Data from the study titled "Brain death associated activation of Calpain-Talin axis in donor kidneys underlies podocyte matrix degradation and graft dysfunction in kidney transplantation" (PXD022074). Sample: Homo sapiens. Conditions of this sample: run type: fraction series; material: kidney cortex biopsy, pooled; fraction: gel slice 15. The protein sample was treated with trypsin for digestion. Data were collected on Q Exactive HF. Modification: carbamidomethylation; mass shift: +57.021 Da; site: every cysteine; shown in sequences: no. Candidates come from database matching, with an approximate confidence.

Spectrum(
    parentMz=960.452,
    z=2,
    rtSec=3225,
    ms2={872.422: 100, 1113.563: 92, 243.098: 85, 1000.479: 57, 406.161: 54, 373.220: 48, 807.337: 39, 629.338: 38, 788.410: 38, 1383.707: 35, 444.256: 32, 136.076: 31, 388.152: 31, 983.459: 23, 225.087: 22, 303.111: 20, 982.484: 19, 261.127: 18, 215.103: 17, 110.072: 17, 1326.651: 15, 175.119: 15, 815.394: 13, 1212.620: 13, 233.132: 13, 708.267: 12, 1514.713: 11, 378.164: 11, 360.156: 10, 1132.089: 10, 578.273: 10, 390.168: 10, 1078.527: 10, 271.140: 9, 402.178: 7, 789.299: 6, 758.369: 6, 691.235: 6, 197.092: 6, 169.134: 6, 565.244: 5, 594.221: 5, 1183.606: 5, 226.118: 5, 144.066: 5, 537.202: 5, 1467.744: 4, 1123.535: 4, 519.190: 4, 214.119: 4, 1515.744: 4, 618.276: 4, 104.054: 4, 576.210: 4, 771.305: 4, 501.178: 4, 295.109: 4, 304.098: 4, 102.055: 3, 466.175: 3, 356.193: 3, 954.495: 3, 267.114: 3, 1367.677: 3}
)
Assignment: [+42.0106]-EAYMGNVLQGGEGQAPTR - 85%
Modified residues: acetylation on the N-terminus
Elemental formula: C80H126N24O29S
Explained intensity: 77%
Bonds covered: 13 of 17
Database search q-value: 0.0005
Protein's organism: Homo sapiens
Measured neutral mass: 1918.889 Da
Order not fixed by the main ion series: E1-A2, G11-E12, G13-Q14, P16-T17
Peak identities:
102.06,imm E
104.05,imm M
136.08,imm Y
144.07,a1
175.12,y1
214.12,internal NV
215.10,a2
225.09,b2-H2O
243.10,b2
267.11,internal YM-CO
271.14,internal GNV
295.11,internal YM
303.11,internal MGN
356.19,y3-NH3
373.22,y3
378.16,a3
388.15,b3-H2O
402.18,internal MGNV
406.16,b3
444.26,y4
466.18,internal YMGN
519.19,b4-H2O
537.20,b4
576.21,b5-H2O
594.22,b5
629.34,y6
691.24,b6-NH3
708.27,b6
807.34,b7
815.39,y8
872.42,y9
983.46,y10-NH3
1000.48,y10
1113.56,y11
1212.62,y12
1383.71,y14